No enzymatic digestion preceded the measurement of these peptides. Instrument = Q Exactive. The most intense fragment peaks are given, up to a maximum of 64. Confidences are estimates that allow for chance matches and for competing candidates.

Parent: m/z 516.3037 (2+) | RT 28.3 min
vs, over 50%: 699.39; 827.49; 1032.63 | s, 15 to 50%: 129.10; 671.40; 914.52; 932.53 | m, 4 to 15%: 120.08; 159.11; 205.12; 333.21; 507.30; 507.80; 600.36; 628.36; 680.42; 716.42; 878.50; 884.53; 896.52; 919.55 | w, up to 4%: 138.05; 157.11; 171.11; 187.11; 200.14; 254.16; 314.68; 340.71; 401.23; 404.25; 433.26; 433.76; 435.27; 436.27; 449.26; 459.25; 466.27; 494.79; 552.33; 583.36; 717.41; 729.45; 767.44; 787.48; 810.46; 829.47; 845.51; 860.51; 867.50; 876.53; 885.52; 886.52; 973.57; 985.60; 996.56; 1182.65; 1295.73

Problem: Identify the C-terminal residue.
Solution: Valine (V).

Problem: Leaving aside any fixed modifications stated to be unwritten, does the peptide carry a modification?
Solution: No, none.

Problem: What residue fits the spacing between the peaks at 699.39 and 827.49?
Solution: Here the gap is 128.10, a match for lysine (K) with its residue mass of 128.09.

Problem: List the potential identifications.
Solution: FPRNLAKSV
Assignment confidence: firm
Other possibilities: nothing close

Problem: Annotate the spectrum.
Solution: 187.11 (y2-18); 200.14 (AK internal); 205.12 (y2); 254.16 (PR internal); 314.68 (b5^2); 333.21 (y3); 401.23 (b3); 404.25 (y4); 507.30 (p-18^2); 507.80 (p-18^2 13C); 552.33 (PRNLA internal); 600.36 (a5); 628.36 (b5); 671.40 (a6); 680.42 (PRNLAK internal); 699.39 (b6); 787.48 (y7); 810.46 (b7-17); 827.49 (b7); 867.50 (y8-17); 884.53 (y8); 886.52 (a8); 896.52 (b8-18); 914.52 (b8)

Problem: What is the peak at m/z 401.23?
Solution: The signal at m/z 401.23 corresponds to b3, namely the first 3 residues (FPR), charge 1+.